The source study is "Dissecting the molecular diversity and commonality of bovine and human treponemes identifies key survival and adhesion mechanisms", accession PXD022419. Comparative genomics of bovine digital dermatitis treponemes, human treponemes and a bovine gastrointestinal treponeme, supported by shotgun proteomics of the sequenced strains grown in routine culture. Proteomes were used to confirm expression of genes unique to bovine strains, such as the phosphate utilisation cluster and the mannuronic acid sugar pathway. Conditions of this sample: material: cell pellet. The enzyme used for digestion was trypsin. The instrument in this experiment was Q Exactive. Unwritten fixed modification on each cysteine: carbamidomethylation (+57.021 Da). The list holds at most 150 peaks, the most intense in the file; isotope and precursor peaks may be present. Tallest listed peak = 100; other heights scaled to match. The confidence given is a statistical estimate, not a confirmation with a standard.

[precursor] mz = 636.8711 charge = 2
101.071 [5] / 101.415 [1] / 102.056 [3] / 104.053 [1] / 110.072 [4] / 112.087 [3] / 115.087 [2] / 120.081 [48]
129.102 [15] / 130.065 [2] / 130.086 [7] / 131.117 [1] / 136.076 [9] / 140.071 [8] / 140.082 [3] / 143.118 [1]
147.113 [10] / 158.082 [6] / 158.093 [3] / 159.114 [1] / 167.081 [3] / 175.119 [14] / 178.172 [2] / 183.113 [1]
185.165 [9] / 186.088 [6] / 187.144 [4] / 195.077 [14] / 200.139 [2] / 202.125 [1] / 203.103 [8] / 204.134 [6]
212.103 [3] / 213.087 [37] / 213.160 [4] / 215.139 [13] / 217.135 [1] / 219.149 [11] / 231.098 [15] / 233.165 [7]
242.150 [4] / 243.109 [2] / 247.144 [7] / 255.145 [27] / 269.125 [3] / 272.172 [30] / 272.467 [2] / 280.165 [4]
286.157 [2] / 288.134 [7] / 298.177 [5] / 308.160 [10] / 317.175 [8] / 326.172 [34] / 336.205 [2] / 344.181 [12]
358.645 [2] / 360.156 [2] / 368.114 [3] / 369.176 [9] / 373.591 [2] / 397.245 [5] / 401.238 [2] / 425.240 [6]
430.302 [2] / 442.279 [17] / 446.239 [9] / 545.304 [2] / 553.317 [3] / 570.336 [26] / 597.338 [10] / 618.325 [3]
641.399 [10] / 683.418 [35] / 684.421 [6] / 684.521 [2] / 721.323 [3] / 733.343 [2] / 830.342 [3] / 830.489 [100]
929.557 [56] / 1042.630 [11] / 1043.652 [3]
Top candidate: ETIVFIQGIPR
Chance of being right: 99%
Alternatives: none
Elemental formula: C59H97N15O16
Share of listed intensity explained: 70%
Cleavages seen: 8 of 10
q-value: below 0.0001
Observed mass: 1271.728 Da
Peak labels: 175.119 (y1), 272.172 (y2), 442.279 (y4), 570.336 (y5), 683.418 (y6), 830.489 (y7), 929.557 (y8), 231.098 (b2), 344.181 (b3), 158.093 (y1-NH3), 255.145 (y2-NH3), 213.087 (b2-H2O), 326.172 (b3-H2O), 425.240 (b4-H2O), 102.056 (a1), 203.103 (a2), 185.165 (int. IV-CO), 186.088 (int. QG), 187.144 (int. TI-CO), 213.160 (int. IV), 215.139 (int. TI), 219.149 (int. VF-CO), 242.150 (int. IQ), 247.144 (int. VF), 446.239 (int. FIQG), 101.071 (Imm-Q), 112.087 (Imm-R-NH3), 120.081 (Imm-F), 684.421 (y6+i)